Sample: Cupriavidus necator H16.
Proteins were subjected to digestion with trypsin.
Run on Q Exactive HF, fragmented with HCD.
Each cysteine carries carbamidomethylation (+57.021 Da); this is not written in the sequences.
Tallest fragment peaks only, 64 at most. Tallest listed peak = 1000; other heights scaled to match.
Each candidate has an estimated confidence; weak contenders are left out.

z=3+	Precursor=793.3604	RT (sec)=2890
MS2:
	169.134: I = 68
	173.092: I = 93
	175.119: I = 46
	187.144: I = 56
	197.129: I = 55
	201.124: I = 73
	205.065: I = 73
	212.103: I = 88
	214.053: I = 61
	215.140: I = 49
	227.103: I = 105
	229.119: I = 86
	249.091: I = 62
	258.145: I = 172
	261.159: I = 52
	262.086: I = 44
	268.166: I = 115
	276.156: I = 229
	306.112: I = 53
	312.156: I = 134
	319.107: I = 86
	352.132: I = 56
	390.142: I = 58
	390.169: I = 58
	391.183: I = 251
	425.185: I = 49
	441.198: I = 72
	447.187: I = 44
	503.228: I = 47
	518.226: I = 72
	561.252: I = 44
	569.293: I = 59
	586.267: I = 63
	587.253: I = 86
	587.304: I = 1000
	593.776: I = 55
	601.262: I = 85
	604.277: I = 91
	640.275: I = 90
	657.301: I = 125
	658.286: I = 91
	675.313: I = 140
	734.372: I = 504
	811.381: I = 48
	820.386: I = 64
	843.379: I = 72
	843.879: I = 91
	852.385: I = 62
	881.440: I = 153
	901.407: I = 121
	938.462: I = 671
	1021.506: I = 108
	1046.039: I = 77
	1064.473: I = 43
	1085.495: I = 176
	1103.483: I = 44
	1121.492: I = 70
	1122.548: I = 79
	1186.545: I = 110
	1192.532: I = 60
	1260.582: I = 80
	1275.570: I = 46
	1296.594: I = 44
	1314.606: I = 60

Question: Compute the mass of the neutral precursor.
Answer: Taking the proton mass 1.00728 off the m/z and then multiplying by 3 gives 2377.059 Da.

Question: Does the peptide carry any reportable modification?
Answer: Yes, the peptide is modified: oxidation on M6 and oxidation on M14.

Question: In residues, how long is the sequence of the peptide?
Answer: The peptide is 22 residues long.

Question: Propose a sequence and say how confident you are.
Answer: ATIGNM(ox)APEYGATM(ox)GFFPVDEK - 0.99

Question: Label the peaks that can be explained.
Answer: 587.30 = y5, 938.46 = y8, 734.37 = y6, 391.18 = y3, 276.16 = y2, 1085.50 = y9, 258.15 = y2-H2O, 881.44 = y7, 675.31 = b7, 312.16 = int PVD, 657.30 = b7-H2O, 901.41 = b9, 268.17 = b3-H2O, 1186.55 = y10, 1021.51 = y9-CH4SO, 227.10 = int PE, 173.09 = b2, 658.29 = b7-NH3, 604.28 = b6, 843.88 = y15-NH3++, 319.11 = int GNM(ox), 587.25 = b6-NH3, 1122.55 = y10-CH4SO, 205.07 = int M(ox)G, 441.20 = int PVDE, 518.23 = int PEYGA, 843.38 = y15-H2O++, 1121.49 = b11, 169.13 = int PV-CO, 820.39 = y15-CH4SO++, 586.27 = b6-H2O, 249.09 = int TM(ox), 852.39 = y15++, 1192.53 = b12, 1314.61 = y12, 569.29 = y5-H2O, 390.17 = int PEY, 390.14 = int GNM(ox)A, 187.14 = int TI-CO, 352.13 = int M(ox)GF, 197.13 = int PV, 593.78 = y10++, 306.11 = int TM(ox)G, 215.14 = int TI, 1275.57 = b13-H2O, 262.09 = int NM(ox), 447.19 = int PEYG, 1296.59 = y12-H2O, 1064.47 = b10

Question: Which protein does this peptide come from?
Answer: Aconitate hydratase (acnA, Q0K8F1), residues 298 to 319.